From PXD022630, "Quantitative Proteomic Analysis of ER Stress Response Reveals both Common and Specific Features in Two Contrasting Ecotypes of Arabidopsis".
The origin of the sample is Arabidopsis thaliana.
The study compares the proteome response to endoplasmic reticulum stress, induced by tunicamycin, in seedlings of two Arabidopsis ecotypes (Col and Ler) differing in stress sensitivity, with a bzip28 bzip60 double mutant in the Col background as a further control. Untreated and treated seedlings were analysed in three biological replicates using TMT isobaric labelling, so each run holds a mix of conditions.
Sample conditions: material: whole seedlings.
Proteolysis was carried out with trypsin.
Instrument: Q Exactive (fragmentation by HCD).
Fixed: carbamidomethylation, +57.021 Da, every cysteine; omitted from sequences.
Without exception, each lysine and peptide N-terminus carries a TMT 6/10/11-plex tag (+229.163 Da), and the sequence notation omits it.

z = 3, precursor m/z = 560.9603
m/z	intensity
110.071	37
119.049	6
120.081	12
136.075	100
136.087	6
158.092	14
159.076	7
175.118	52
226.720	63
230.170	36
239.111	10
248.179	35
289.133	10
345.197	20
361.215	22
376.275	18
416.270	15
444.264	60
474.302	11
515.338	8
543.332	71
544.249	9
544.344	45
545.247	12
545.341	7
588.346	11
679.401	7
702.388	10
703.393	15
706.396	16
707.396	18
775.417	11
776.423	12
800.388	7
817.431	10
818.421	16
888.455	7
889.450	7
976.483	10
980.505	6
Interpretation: DVVYSADNNLSVR (confidence 0.99)
Mods: only the fixed ones | Chemical formula: C69[13C]4H118N19[15N]O25 | Matched intensity: 63% | Bonds covered: 10 of 12 | Measured neutral mass: 1679.859 Da
Assigned peaks: {"Y immonium": 136.075, "y1-NH3": 158.092, "int(SA)": 159.076, "y1": 175.118, "intact tag": 230.170, "b1": 345.197, "y3": 361.215, "a2": 416.270, "b2": 444.264, "y4": 474.302, "a3": 515.338, "b3": 543.332, "b3 iso1": 544.344, "b3 iso2": 545.341, "y5": 588.346, "y6": 702.388, "b4": 706.396, "b5-H2O": 775.417, "y7-NH3": 800.388, "y8": 888.455, "y8 iso1": 889.450}